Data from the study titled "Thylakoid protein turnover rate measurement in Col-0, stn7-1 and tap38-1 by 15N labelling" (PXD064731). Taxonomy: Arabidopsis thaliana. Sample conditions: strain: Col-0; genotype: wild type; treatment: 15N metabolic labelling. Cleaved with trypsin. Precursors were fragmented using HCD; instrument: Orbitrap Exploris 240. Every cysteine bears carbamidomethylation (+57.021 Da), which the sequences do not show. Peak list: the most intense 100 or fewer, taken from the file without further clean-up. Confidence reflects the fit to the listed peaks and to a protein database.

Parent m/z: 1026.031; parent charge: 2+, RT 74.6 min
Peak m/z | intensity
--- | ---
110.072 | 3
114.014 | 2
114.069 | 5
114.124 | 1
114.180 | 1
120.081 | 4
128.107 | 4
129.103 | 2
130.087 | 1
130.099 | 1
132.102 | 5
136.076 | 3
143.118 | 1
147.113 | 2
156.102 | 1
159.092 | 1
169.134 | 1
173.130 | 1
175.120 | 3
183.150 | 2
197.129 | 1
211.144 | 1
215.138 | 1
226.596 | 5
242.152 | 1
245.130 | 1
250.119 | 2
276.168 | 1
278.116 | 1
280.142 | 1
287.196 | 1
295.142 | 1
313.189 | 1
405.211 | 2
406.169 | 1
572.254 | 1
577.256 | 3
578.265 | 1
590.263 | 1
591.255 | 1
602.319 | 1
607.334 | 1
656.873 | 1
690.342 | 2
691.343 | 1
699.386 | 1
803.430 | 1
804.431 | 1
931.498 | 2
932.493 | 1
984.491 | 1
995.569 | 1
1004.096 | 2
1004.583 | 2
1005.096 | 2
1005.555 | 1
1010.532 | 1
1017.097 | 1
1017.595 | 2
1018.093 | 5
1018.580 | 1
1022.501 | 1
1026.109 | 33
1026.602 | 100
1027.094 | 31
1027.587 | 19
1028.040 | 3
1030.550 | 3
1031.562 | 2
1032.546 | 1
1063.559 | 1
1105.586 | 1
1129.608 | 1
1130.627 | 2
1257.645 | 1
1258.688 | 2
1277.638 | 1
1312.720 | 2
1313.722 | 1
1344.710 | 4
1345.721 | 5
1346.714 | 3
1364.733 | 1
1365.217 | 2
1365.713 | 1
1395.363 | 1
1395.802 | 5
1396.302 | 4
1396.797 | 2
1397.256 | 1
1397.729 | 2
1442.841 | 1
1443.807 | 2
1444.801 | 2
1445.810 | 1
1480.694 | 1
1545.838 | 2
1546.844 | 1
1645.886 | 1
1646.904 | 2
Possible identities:
- NYQTTVSQVVQLLGDETR (99%)
Calculated mass: 2050.0331 Da
Observed mass: 2050.047 Da
Order not fixed by the main ion series: N1-Y2, S7-Q8, G14-D15
Peak labels:
Y immonium: 136.076
y1: 175.120
a2: 250.119
y2: 276.168
b2: 278.116
y3: 405.211
b3: 406.169
y5: 577.256
y5 13C: 578.265
b5-H2O: 590.263
b5-NH3: 591.255
y6: 690.342
y6 13C: 691.343
y7: 803.430
y7 13C: 804.431
y8: 931.498
y8 13C: 932.493
y9: 1030.550
y9 13C: 1031.562
y10: 1129.608
y12: 1344.710
y12 13C: 1345.721
y12 13C2: 1346.714
y13: 1443.807
y13 13C: 1444.801
y13 13C2: 1445.810
y15: 1645.886